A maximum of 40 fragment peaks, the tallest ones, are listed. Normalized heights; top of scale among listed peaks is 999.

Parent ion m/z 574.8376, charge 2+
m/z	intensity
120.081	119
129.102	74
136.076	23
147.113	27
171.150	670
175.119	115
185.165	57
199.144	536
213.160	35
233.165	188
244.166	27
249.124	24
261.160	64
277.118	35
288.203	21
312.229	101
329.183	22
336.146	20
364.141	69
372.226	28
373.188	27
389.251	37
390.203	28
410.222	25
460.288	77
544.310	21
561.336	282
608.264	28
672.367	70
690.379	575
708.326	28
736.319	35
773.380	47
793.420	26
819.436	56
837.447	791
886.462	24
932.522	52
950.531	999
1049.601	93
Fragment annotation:
- F immonium, 120.081
- a2, 171.150
- y1, 175.119
- internal VL-CO, 185.165
- b2, 199.144
- internal VL, 213.160
- internal LF-CO, 233.165
- internal FE-CO, 249.124
- internal LF, 261.160
- internal FE, 277.118
- y2, 288.203
- b3, 312.229
- y3-NH3, 372.226
- y3, 389.251
- internal LFE, 390.203
- y7-H2O 2+, 410.222
- y4, 460.288
- y5-NH3, 544.310
- y5, 561.336
- y6-H2O, 672.367
- y6, 690.379
- y7-H2O, 819.436
- y7, 837.447
- y8-H2O, 932.522
- y8, 950.531
- y9, 1049.601
Candidates, best first:
  VVLFETATLR	secure, 99%
PTMs: none; Chemical formula: C53H89N13O15; Mass error: +0.5 ppm; Intensity explained: 91%; Bond coverage: 9 of 9; Protein match: Endoplasmin (HSP90B1, P14625); Location: 715-724; Taxon: Homo sapiens; Precursor neutral mass: 1147.661 Da; Residues the ladder does not order: none

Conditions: Organism of origin: Homo sapiens. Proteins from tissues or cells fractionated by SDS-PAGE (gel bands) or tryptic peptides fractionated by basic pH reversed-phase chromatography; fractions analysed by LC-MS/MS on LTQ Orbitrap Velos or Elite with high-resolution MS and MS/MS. Conditions of this sample: clinical group: histologically normal; time: fetal; material: gut; extract: basic reversed-phase peptide fractionation; method: basic reversed-phase fractionation, LTQ Orbitrap Elite; fraction: 01. The fragmentation method was HCD.